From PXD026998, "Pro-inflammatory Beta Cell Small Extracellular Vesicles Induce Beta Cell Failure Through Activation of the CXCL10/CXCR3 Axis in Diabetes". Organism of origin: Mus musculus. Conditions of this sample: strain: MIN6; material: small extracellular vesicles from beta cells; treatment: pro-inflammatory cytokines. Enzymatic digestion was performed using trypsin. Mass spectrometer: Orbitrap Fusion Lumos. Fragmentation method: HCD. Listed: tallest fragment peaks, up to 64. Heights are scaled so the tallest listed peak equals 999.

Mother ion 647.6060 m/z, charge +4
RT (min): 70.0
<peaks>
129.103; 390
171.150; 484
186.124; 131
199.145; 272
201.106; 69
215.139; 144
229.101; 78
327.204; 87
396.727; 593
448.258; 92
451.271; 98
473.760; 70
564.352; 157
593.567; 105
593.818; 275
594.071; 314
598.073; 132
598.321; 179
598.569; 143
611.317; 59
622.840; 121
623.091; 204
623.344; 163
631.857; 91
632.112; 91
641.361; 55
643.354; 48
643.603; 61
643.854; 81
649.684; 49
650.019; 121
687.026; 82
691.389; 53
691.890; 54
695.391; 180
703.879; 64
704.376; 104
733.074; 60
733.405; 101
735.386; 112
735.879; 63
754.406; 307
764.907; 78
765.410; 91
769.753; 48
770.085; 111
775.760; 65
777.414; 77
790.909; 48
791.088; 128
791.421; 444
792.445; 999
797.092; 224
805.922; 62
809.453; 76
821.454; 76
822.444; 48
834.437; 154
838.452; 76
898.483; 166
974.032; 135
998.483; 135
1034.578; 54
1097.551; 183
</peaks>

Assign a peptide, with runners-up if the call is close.
VVQGKEPAHLM[Oxidation]SLFGGKPMIIYR
Estimated probability: 0.99
Alternatives: none in contention

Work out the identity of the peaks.
| m/z | ion |
|---|---|
| 171.15 | a2 |
| 186.12 | int GK |
| 199.15 | b2 |
| 201.11 | int PM-CO |
| 229.10 | int PM |
| 327.20 | b3 |
| 396.73 | y6^2 |
| 451.27 | y3 |
| 473.76 | b9^2 |
| 564.35 | y4 |
| 598.07 | y21^4 |
| 598.32 | y21^4 13C |
| 598.57 | y21^4 13C2 |
| 622.84 | y22^4 |
| 623.09 | y22^4 13C |
| 623.34 | y22^4 13C2 |
| 641.36 | b6 |
| 643.35 | precursor-NH3^4 |
| 643.60 | precursor-NH3^4 13C |
| 643.85 | precursor-NH3^4 13C2 |
| 649.68 | y17^3 |
| 691.39 | y12^2 |
| 691.89 | y12^2 13C |
| 695.39 | y5 |
| 703.88 | b13^2 |
| 704.38 | b13^2 13C |
| 754.41 | y20^3 |
| 764.91 | y13^2 |
| 765.41 | y13^2 13C |
| 777.41 | b14^2 |
| 792.45 | y6 |
| 797.09 | y21^3 |
| 805.92 | b15^2 |
| 809.45 | b8 |
| 821.45 | y14^2 |
| 834.44 | b16^2 |
| 898.48 | b17^2 |
| 974.03 | y17^2 |
| 1034.58 | y9 |
Another precursor seems to contribute: VVVC[Carbamidomethyl]NLYPFGK [z=2] - y4 448.26, y5 611.32, y7 838.45, y8 998.48, y9 1097.55